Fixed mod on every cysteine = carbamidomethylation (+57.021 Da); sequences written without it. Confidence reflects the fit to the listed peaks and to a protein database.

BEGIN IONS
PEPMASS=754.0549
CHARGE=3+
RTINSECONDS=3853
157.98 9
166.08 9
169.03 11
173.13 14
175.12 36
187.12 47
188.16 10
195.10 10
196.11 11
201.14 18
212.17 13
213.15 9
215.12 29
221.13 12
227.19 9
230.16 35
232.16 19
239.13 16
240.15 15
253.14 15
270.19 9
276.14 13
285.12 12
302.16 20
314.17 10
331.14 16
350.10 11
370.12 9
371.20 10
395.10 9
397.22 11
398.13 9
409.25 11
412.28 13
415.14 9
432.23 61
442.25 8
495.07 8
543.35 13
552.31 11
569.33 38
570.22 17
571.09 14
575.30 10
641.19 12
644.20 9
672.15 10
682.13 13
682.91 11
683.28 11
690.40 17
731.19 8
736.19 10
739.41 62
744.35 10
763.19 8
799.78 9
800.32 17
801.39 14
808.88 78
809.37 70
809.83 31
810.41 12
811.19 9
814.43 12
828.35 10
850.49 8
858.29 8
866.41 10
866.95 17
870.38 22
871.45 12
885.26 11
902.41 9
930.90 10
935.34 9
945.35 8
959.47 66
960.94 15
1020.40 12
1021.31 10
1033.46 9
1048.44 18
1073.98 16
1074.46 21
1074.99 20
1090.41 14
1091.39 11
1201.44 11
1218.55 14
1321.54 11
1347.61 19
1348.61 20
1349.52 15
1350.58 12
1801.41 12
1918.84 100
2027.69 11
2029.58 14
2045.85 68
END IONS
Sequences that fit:
1. ITKGEDLREQGYMGLHTVGR, probability 0.99
Modifications: none
Elemental formula: C96H158N30O31S
Calculated monoisotopic mass: 2259.1430 Da
Mass error: -0.1 ppm
Intensity explained: 41%
Source protein: Peptidase B (pepB, P58473)
Order not shown by the fragments: L7-R8, G14-L15
Explained peaks: 166.08 = y_3++, 175.12 = y_1, 187.12 = a_2, 215.12 = b_2, 232.16 = y_2, 285.12 = y_5++, 314.17 = y_3-NH3, 331.14 = y_3, 432.23 = y_4, 552.31 = y_5-NH3, 569.33 = y_5, 570.22 = y_5 M+1, 644.20 = b_6 or b_17+++, 739.41 = y_7, 808.88 = y_14++, 866.41 = y_15++, 870.38 = y_8, 871.45 = y_8 M+1, 930.90 = y_16++, 959.47 = y_17++, 1033.46 = y_9, 1073.98 = y_19++, 1090.41 = y_10, 1091.39 = y_10 M+1, 1218.55 = y_11, 1347.61 = y_12, 2045.85 = y_18

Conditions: Derived from Escherichia coli. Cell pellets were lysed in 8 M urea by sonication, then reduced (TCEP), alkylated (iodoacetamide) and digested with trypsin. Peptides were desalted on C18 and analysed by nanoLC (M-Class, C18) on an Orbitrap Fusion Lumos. Experimental condition: material: cells. Proteolysis: trypsin. The experiment used Orbitrap Fusion Lumos as its mass spectrometer. Expect fragment mass errors of up to 0.5 m/z.